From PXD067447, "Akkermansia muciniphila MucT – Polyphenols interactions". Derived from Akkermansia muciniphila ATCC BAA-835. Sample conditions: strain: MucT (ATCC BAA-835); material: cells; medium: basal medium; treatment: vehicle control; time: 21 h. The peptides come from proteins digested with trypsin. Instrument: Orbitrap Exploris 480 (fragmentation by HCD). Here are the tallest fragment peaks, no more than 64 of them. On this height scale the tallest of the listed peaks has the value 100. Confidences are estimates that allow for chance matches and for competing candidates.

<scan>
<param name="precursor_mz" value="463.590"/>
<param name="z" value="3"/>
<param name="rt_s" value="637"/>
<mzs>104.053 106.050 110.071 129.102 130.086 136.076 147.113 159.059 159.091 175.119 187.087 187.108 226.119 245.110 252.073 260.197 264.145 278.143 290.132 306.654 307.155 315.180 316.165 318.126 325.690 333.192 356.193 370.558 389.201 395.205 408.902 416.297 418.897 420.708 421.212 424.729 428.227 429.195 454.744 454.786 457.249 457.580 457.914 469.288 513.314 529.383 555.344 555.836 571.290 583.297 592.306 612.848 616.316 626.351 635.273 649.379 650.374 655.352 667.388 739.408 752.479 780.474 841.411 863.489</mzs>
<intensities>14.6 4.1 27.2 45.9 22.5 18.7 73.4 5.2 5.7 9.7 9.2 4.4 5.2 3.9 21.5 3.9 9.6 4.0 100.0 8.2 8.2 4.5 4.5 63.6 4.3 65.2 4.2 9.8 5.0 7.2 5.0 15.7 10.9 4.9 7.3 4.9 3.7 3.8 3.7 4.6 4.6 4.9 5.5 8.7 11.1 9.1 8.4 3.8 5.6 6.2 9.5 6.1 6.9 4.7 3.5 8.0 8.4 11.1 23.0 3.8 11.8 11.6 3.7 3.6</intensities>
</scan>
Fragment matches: -
Call: no confident match